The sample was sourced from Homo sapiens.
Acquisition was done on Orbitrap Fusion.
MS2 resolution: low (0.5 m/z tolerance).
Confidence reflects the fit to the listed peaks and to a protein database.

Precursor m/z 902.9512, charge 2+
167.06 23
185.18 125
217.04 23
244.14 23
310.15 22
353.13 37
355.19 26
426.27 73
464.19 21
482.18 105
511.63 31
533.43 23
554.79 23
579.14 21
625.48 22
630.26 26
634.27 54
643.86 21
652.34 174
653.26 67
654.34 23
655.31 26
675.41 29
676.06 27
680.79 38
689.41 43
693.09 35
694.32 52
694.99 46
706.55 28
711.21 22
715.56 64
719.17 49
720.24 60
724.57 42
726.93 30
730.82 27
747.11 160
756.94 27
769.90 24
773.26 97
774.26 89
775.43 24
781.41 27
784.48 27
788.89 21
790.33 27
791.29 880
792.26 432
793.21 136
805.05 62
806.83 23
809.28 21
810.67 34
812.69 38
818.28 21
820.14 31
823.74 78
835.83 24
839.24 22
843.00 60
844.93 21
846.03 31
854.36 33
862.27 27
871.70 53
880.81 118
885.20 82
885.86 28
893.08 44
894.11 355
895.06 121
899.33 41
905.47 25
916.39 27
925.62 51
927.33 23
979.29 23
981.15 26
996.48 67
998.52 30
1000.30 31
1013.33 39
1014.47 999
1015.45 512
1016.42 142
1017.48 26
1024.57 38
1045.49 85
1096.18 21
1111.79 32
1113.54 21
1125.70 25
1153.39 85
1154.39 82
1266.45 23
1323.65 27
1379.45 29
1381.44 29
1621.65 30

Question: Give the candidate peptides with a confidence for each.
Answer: R(+10.01)GEEGHDPK(+8.01)EPEQLR(+10.01)
P(correct): 99%

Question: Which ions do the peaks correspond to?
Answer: 167.06 is y1-H2O | 185.18 is y1 | 353.13 is b3 | 426.27 is y3 | 464.19 is b4-H2O | 482.18 is b4 | 652.34 is y5 | 653.26 is y5 iso1 | 773.26 is b7-H2O | 781.41 is y6 | 791.29 is b7 | 792.26 is b7 iso1 | 894.11 is p-H2O 2+ | 1014.47 is y8 | 1015.45 is y8 iso1 | 1024.57 is b9 | 1153.39 is b10 | 1323.65 is y11

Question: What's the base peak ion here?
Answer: m/z 1014.47 = y8; the last 8 residues (PKEPEQLR), charge 1+.

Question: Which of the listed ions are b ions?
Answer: b3, b4, b7, b9 and b10.